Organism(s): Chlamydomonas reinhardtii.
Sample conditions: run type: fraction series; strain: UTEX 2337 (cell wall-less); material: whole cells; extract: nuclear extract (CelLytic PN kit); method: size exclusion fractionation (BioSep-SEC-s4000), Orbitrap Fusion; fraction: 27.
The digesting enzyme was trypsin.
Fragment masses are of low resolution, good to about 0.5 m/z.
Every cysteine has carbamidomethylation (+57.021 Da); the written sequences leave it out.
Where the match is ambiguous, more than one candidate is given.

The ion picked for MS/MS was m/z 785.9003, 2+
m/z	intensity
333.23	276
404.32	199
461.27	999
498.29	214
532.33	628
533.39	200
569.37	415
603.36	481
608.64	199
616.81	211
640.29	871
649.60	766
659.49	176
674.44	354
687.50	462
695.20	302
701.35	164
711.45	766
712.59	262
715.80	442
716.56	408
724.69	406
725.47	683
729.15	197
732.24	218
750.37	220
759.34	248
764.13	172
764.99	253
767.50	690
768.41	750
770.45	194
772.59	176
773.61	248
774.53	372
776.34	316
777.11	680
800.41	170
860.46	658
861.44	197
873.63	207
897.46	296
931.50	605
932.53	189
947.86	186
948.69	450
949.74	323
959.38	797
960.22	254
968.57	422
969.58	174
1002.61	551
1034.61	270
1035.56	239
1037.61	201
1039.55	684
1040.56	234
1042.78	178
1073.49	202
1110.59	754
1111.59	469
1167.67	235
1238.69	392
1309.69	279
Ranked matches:
- AAAAAAAAAAADAAAGAASR - 0.99
Mods: none | Monoisotopic mass: 1569.7859 Da | Backbone bonds with an ion: 13 of 19 | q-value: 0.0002 | Taxon: Chlamydomonas reinhardtii | Precursor neutral mass: 1569.786 Da | Stretches of unproven order: A11-D12, S19-R20
Ions assigned:
333.23	276	y3
404.32	199	y4
461.27	999	y5
498.29	214	b7
532.33	628	y6
533.39	200	y6 isotope
569.37	415	b8
603.36	481	y7
608.64	199	y15(2+)
616.81	211	none
640.29	871	b9
649.60	766	none
659.49	176	none
674.44	354	y8
687.50	462	none
695.20	302	none
701.35	164	none
711.45	766	b10
712.59	262	b10 isotope
715.80	442	none
716.56	408	none
724.69	406	none
725.47	683	none
729.15	197	none
732.24	218	none
750.37	220	y19(2+)
759.34	248	none
764.13	172	none
764.99	253	none
767.50	690	none
768.41	750	none
770.45	194	none
772.59	176	none
773.61	248	none
774.53	372	none
776.34	316	none
777.11	680	parent-H2O(2+)
800.41	170	none
860.46	658	y10
861.44	197	y10 isotope
873.63	207	none
897.46	296	b12
931.50	605	y11
932.53	189	y11 isotope
947.86	186	none
948.69	450	none
949.74	323	none
959.38	797	none
960.22	254	none
968.57	422	b13
969.58	174	b13 isotope
1002.61	551	y12
1034.61	270	none
1035.56	239	none
1037.61	201	none
1039.55	684	b14
1040.56	234	b14 isotope
1042.78	178	none
1073.49	202	y13
1110.59	754	b15
1111.59	469	b15 isotope
1167.67	235	b16
1238.69	392	b17
1309.69	279	b18